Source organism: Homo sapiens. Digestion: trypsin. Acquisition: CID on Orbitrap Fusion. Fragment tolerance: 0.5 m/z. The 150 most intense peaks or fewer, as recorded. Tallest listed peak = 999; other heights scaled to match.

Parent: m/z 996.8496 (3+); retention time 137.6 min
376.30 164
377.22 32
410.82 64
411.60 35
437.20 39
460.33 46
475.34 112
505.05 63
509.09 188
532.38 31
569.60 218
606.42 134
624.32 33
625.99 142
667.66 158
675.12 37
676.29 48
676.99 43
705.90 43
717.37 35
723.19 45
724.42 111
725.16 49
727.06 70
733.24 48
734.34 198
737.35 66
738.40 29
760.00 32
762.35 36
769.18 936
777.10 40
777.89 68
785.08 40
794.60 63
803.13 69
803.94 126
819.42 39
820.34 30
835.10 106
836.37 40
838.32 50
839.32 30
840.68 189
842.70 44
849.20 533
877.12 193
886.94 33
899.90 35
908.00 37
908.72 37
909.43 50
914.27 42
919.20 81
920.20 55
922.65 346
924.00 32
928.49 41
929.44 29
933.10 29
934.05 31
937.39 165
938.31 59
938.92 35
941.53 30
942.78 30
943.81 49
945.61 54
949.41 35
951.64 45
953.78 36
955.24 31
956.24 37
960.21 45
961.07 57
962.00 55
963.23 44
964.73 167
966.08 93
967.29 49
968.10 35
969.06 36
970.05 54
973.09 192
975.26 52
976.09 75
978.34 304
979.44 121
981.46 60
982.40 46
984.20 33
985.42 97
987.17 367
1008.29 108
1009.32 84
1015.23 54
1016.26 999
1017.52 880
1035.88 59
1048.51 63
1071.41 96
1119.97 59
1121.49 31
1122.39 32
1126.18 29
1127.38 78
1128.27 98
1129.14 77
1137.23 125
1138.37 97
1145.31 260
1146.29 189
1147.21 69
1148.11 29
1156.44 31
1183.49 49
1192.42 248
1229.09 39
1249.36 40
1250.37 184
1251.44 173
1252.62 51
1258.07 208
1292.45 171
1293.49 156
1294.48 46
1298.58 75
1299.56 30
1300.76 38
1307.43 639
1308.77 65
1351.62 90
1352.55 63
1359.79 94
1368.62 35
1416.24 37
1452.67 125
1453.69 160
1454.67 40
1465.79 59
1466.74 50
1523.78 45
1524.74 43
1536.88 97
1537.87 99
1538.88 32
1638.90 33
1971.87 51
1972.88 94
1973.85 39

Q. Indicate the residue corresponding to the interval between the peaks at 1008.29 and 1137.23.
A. The spacing of 128.94 matches glutamate (E), whose residue mass is 129.04.

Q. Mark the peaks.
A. 376.30: y1, 475.34: y2, 606.42: y3, 734.34: y4, 919.20: y6, 1016.26: y7, 1145.31: y8, 1292.45: y9, 1452.67: y10, 762.35: y11(2+), 819.42: y12(2+), 737.35: b4, 838.32: b5, 937.39: b6, 1008.29: b7, 1137.23: b8, 569.60: b8(2+), 1250.37: b9, 625.99: b9(2+), 1351.62: b10, 733.24: b11(2+), 769.18: b12(2+), 849.20: b13(2+), 922.65: b14(2+), 1972.88: b15, 987.17: b15(2+), 1071.41: b17(2+), 1192.42: b19(2+), 1258.07: b20(2+), 1307.43: b21(2+), 1017.52: y16-18(2+), 724.42: b11-18(2+), 978.34: b15-17(2+) or b15-18(2+), 1128.27: b18(2+) or y8-17, 377.22: y1 isotope, 738.40: b4 isotope, 839.32: b5 isotope, 938.31: b6 isotope, 1009.32: b7 isotope, 1138.37: b8 isotope, 1146.29: y8 isotope, 1251.44: b9 isotope, 1293.49: y9 isotope, 1352.55: b10 isotope, 1973.85: b15 isotope

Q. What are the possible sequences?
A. [+229.1629]-HEQLTVAEITNAC[+57.0215]FEPANQMVK[+229.1629]
Confidence: 0.99

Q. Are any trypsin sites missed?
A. There are none.

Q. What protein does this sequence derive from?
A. Tubulin alpha-1C chain (TUBA1C, Q9BQE3), residues 283 to 304.